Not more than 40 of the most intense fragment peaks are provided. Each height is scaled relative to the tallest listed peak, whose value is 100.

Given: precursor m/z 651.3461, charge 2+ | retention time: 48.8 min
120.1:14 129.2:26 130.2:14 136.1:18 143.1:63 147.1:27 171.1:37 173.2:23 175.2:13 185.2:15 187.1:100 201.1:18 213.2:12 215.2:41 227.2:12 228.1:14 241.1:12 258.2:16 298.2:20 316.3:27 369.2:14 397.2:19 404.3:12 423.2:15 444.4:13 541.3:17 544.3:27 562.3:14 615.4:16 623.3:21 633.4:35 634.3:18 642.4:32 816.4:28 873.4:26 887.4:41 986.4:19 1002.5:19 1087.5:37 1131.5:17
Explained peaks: {"a2": 187.1, "y8": 887.4, "b2": 215.2, "y10": 1087.5, "b6": 633.4, "prec-H2O++": 642.4, "y7": 816.4, "y10++": 544.3, "y1": 147.1, "b3": 316.3, "y1-H2O": 129.2, "b3-H2O": 298.2, "b4-H2O": 397.2, "y9": 986.4, "b6 M+1": 634.3, "y5": 541.3, "b6-H2O": 615.4, "F immonium": 120.1, "y8++": 444.4, "y4": 404.3}
Top hit: TITVAFQHAADK
Reliability: 99%
PTMs: none; Theoretical neutral mass: 1300.6776 Da; Cleavages seen: 8 of 11; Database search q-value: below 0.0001; Precursor neutral mass: 1300.678 Da

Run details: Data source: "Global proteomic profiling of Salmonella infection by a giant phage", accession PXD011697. Sample origin: Salmonella phage SPN3US. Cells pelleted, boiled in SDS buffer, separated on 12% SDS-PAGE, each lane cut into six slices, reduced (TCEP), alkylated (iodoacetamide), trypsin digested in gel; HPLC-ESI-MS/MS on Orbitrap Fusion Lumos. Protein digestion was performed with trypsin. Mass spectrometer: Orbitrap Fusion Lumos. Fragment m/z values are accurate only to about 0.5.